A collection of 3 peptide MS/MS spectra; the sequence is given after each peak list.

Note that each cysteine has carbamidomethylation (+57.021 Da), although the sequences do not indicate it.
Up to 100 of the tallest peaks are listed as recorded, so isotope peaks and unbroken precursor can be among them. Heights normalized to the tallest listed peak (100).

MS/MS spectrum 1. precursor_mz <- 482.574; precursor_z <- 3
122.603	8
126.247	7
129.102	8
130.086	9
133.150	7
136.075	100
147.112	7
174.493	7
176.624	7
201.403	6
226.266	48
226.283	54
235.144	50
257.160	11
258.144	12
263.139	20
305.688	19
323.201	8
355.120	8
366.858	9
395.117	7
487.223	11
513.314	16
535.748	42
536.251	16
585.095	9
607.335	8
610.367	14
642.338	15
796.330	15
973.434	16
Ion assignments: 147.11 is y1 +K | 642.34 is y5 | 973.43 is y8 +SED | 487.22 is y8 2+ | 535.75 is y9 2+ +P | 263.14 is b2 +YV | 129.10 is y1-H2O | 130.09 is y1-NH3 | 257.16 is y2-H2O | 258.14 is y2-NH3 | 235.14 is a2 | 136.08 is immonium Y | 536.25 is y9 2+ iso1
Sequence: YVLPSEDHMVQK, strong, 90%
Backbone bonds with an ion: 5 of 11; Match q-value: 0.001; Measured neutral mass: 1444.700 Da

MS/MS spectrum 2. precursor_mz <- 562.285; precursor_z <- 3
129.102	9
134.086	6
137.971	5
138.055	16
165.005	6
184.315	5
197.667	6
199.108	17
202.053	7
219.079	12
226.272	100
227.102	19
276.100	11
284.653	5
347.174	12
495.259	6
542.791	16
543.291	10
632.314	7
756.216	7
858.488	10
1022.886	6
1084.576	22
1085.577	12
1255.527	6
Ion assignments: 495.26 is y4 | 632.31 is y5 +H | 858.49 is y7 +LI | 1084.58 is y9 +PE | 542.79 is y9 2+ | 219.08 is b2 +AM(ox) | 276.10 is b3 +G | 129.10 is y1-H2O | 543.29 is y9 2+ iso1 | 1085.58 is y9 iso1
Sequence: AM(ox)GVPEPELIHYNAK, strong, 90%
Backbone bonds with an ion: 6 of 14; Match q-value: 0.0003; Measured neutral mass: 1683.833 Da

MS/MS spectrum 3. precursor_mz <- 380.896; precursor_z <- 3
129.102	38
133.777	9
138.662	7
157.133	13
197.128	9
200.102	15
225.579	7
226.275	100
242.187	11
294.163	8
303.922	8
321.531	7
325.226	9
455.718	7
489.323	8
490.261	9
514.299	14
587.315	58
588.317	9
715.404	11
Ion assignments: 490.26 is y4 | 587.32 is y5 +P | 294.16 is y5 2+ | 715.40 is y6 +K | 514.30 is y9 2+ +AQL | 157.13 is a2 | 588.32 is y5 iso1
Sequence: IAQLKPLSDR, strong, 90%
Backbone bonds with an ion: 4 of 9; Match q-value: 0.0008; Measured neutral mass: 1139.666 Da

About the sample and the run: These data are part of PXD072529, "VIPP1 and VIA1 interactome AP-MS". Species listed for the study: Synechocystis sp. PCC 6803 and Chlamydomonas reinhardtii. Digestion: trypsin. The spectra were recorded with HCD fragmentation.